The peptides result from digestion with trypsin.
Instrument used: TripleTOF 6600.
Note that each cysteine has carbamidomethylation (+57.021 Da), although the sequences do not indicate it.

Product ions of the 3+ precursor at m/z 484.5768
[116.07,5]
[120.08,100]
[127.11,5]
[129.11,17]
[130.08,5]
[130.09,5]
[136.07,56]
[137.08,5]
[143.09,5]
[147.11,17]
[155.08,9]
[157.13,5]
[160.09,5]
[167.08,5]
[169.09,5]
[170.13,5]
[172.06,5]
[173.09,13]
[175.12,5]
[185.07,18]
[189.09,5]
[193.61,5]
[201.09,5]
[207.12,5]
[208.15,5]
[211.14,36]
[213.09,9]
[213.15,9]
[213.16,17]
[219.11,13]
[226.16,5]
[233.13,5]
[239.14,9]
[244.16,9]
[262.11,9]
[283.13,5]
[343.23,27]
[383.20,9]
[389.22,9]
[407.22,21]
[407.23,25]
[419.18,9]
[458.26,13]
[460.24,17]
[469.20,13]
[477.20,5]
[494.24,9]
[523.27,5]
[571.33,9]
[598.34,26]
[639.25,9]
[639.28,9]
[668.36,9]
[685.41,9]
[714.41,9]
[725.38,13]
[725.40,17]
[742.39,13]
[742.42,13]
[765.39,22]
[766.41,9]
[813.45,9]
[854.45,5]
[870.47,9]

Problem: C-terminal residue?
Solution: Lysine (K)

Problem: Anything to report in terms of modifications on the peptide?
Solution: Nope.

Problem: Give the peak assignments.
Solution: immonium F 120.08, y(1)-H2O 129.11, y(1)-NH3 130.08, immonium Y 136.07, y(1) 147.11, a(2) 173.09, b(2) 201.09, int DP 213.09, y(3) 343.23, y(8)++ 407.23, y(4) 458.26, y(5) 571.33, b(6) 639.28, y(6)-NH3 668.36, y(6) 685.41, y(7)-NH3 725.38, y(7) 742.42, y(8) 813.45, y(9) 870.47

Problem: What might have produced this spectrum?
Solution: AEFAYGAGNIDPVK
Posterior probability: 99%
Competing matches: n/a

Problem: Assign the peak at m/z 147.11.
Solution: m/z 147.11 is due to y(1), that is, the last residue (K), charge 1+.

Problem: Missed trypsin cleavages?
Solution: Count: 0.

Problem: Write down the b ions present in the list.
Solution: b2 and b6.

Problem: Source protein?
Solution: Cucumisin (VIT_13s0019g02490, F6HNS9), residues 576 to 589 (not unique: other genes encoding it, 1).